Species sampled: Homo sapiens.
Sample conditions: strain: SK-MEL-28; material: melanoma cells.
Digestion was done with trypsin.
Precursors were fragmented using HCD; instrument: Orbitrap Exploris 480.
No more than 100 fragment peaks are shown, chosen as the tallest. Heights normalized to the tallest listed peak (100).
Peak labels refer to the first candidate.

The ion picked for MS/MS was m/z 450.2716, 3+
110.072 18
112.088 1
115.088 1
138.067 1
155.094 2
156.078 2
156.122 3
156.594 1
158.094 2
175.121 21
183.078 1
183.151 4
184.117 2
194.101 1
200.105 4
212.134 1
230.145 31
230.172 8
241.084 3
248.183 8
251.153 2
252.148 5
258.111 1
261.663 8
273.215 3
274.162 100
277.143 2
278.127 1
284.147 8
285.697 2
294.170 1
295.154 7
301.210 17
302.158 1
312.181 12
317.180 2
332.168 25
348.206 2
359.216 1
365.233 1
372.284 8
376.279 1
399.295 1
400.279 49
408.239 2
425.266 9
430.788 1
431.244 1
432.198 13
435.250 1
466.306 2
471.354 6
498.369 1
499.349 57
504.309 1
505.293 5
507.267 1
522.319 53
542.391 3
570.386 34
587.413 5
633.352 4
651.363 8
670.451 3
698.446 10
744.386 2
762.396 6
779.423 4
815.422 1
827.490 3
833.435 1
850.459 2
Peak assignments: [(175.121, "y1+"), (312.181, "y2+"), (156.594, "y2++"), (425.266, "y3+"), (522.319, "y4+"), (261.663, "y4++"), (651.363, "y5+"), (779.423, "y6+"), (850.459, "y7+"), (301.210, "b1+"), (400.279, "b2+"), (499.349, "b3+"), (570.386, "b4+"), (698.446, "b5+"), (827.490, "b6+"), (158.094, "y1-NH3+"), (294.170, "y2-H2O+"), (295.154, "y2-NH3+"), (408.239, "y3-NH3+"), (504.309, "y4-H2O+"), (505.293, "y4-NH3+"), (633.352, "y5-H2O+"), (317.180, "y5-H2O++"), (762.396, "y6-NH3+"), (833.435, "y7-NH3+"), (273.215, "a1+"), (372.284, "a2+"), (471.354, "a3+"), (542.391, "a4+"), (670.451, "a5+"), (200.105, "internal AQ"), (251.153, "internal LH"), (258.111, "internal QE"), (348.206, "internal PLH"), (110.072, "immonium H"), (112.088, "immonium R-NH3"), (230.172, "intact tag")]
Putative IDs:
1) (tmt)-AVVAQEPLHR (high)
Modifications: a TMT 6/10/11-plex tag on the N-terminus; Formula: C57[13C]4H102N17[15N]O16; Matched intensity: 62%; Protein match: 116 kDa U5 small nuclear ribonucleoprotein component (EFTUD2, Q15029); Protein positions: 794-803; Organism: Homo sapiens